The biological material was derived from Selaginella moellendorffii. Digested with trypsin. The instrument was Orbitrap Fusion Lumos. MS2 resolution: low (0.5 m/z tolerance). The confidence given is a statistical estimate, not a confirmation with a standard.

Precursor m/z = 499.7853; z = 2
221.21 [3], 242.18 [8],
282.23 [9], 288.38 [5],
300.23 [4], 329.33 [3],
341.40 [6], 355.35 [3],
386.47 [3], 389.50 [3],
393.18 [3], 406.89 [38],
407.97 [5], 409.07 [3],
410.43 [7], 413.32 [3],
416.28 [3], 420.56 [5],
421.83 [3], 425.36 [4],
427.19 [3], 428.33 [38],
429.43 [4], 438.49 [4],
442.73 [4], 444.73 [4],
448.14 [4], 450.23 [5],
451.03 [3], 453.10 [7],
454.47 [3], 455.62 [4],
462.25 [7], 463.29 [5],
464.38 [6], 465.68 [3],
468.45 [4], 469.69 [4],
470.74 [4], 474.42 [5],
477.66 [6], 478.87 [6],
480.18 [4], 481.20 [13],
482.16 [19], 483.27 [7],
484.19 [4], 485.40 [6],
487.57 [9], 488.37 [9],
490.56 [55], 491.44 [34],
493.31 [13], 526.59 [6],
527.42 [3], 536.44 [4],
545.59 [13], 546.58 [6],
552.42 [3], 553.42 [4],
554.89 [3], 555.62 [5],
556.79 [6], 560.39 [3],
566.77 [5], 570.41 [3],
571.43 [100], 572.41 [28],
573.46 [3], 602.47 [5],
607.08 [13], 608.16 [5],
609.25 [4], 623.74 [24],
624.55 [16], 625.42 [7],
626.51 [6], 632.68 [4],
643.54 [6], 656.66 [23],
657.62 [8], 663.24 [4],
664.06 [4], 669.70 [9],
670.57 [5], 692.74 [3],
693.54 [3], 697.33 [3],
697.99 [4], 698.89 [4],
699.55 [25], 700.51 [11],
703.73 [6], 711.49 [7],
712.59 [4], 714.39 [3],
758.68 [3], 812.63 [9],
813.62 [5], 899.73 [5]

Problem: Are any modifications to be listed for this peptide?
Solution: Modifications to report: none.

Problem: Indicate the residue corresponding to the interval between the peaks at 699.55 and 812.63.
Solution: The residue matching the gap of 113.08 is leucine or isoleucine (L/I), residue mass 113.08.

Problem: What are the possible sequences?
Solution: VSIQPGELR - 95%

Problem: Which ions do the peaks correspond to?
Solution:
m/z 288.38: y2
m/z 474.42: y4
m/z 571.43: y5
m/z 699.55: y6
m/z 812.63: y7
m/z 406.89: y7^2
m/z 300.23: b3
m/z 428.33: b4
m/z 711.49: b7
m/z 553.42: y5-H2O
m/z 282.23: b3-H2O
m/z 490.56: precursor-H2O^2
m/z 429.43: b4 M+1
m/z 572.41: y5 M+1
m/z 700.51: y6 M+1
m/z 712.59: b7 M+1
m/z 813.62: y7 M+1

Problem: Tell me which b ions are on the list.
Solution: b3, b4 and b7.